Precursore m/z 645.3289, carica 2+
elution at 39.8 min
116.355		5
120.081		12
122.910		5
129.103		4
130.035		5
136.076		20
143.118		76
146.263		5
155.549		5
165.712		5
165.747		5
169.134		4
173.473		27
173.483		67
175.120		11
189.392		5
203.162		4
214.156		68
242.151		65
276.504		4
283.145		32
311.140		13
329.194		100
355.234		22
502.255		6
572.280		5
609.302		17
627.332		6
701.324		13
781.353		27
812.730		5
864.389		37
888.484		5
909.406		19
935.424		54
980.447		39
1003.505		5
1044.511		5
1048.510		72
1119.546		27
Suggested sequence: [Carbamidomethyl]-LALAYEQDPGR [75%]
Interpreted peaks: 175.12 [y1] | 329.19 [y3] | 572.28 [y5] | 701.32 [y6] | 864.39 [y7] | 935.42 [y8] | 1048.51 [y9] | 1119.55 [y10] | 242.15 [b2] | 355.23 [b3] | 143.12 [a1] | 214.16 [a2] | 136.08 [immonium Y]

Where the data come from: The analysed material came from Nitratidesulfovibrio vulgaris str. Hildenborough. The sample: strain: Hildenborough DSM 644; material: whole cell pellet; treatment: no sulfamethoxazole; dose: 0 µM; medium: hydrogen, acetate, sulfate; time: day 31, late stationary phase; extract: tryptic digest of crude extract. Peptides were produced with trypsin as the protease. Spectra were acquired by HCD fragmentation; the instrument was Orbitrap Fusion.